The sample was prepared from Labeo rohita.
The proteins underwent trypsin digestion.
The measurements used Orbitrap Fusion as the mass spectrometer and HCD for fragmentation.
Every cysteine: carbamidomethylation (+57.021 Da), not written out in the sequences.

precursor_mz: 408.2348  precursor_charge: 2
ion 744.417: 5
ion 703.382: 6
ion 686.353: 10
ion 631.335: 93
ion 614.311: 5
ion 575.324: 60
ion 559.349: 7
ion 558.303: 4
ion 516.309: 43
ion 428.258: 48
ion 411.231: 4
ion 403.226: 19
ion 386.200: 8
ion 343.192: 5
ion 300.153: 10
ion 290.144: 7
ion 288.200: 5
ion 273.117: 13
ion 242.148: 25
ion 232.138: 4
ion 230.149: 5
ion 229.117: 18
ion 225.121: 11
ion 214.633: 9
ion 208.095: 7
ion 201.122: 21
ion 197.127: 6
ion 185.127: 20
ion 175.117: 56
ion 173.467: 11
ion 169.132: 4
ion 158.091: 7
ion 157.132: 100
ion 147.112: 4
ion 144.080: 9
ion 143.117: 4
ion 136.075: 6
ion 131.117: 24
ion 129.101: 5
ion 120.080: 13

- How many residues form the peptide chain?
  It has 7 residues.

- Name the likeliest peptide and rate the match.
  {"ALDLLDR": "good, 95%"}

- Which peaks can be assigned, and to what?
  * 175.117 = y1 +R
* 290.144 = y2 +D
* 403.226 = y3 +L
* 516.309 = y4 +L
* 631.335 = y5 +D
* 744.417 = y6 +L
* 185.127 = b2 +AL
* 300.153 = b3 +D
* 158.091 = y1-17
* 273.117 = y2-17
* 386.200 = y3-17
* 614.311 = y5-17
* 157.132 = a2
* 201.122 = int(LD-28)
* 229.117 = int(LD)

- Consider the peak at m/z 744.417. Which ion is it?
  That's y6 at m/z 744.417, in other words the last 6 residues (LDLLDR), charge 1+.